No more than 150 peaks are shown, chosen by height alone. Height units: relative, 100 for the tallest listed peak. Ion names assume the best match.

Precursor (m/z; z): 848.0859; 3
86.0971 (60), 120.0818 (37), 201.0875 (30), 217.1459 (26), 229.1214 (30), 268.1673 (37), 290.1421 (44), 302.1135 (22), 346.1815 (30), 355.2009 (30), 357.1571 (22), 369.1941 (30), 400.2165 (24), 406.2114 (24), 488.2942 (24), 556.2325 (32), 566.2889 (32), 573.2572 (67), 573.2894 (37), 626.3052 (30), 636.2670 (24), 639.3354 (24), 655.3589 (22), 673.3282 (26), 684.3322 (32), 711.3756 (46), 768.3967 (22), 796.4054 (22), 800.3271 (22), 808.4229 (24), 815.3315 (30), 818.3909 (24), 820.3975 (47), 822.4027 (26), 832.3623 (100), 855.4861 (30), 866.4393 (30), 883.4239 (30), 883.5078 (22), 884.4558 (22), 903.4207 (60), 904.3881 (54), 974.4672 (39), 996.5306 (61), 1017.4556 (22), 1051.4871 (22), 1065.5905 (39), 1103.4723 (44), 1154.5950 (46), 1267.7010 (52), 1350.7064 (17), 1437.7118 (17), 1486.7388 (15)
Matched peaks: 290.1421: y2 +DR, 573.2572: y5 +PAD, 832.3623: y7 +C[Carbamidomethyl]V, 1103.4723: y10 +EAA, 996.5306: b10, 1154.5950: b12 +SA, 1267.7010: b13 +L, 556.2325: y5-NH3, 815.3315: y7-NH3, 866.4393: b9-NH3, 1350.7064: b14-H2O, 357.1571: int C[Carbamidomethyl]VP, 86.0971: imm. L/I
Top candidate: APLSTLNGEISALTAEAAC[Carbamidomethyl]VPADDR [0.90]
Mods: carbamidomethylation on C19; Precursor mass error: -0.9 ppm; Matched intensity: 34%; Bond coverage: 7 of 24; Protein match: DNA-binding protein inhibitor ID-1 (ID1, P41134); Position in protein: 127-151; Order not fixed by the main ion series: A1-I10, S11-A12, T14-A15, E16-A18, C19-V20, P21-D23, D24-R25

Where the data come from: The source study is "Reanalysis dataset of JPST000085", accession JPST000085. The sample is from Homo sapiens. Sample details: strain: 585A1 induced pluripotent stem cell line; material: cells. Cleaved with trypsin. Analysis was carried out on TripleTOF 5600.